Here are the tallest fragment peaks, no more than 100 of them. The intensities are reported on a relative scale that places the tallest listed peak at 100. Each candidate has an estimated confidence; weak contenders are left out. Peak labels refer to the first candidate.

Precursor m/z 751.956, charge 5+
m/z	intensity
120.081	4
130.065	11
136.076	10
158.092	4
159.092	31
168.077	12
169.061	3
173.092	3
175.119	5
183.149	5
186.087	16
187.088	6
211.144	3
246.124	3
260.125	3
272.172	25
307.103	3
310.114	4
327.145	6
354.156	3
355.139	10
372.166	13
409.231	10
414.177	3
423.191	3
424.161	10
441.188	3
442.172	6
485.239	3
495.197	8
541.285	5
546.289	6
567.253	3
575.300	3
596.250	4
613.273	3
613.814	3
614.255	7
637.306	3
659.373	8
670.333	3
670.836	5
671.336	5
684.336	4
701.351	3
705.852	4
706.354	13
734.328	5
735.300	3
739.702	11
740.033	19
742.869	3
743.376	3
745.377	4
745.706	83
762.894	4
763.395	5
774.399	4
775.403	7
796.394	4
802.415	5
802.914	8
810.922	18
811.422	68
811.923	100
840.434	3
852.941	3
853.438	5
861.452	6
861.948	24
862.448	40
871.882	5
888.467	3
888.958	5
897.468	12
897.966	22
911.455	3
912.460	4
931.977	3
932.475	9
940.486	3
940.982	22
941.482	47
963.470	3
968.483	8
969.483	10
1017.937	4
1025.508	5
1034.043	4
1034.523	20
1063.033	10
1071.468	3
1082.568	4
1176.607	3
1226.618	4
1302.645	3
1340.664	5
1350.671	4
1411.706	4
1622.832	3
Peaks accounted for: 175.119 [y1+], 684.336 [y12++], 861.452 [y15++], 871.882 [b17++], 1017.937 [b19++], 158.092 [y1-NH3+], 796.394 [y14-NH3++], 852.941 [y15-NH3++], 136.076 [Imm-Y], 853.438 [y15-NH3++ isotope]
Peptide matches:
#1 LQEEGHSDRGSSGSVSEYEIQIEGDHEQGDLLVR, uncertain, 60%
#2 something unlisted, uncertain, 40%
Precursor neutral mass: 3754.744 Da

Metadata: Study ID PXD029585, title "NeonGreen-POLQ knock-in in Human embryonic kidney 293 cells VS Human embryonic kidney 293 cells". This one is from Homo sapiens. The sample: strain: HEK-293T; material: nuclear extract; extract: mNeonGreen-Trap immunoprecipitation. Protease: trypsin. Peptides were fragmented with HCD and the spectra were recorded on Orbitrap Exploris 480.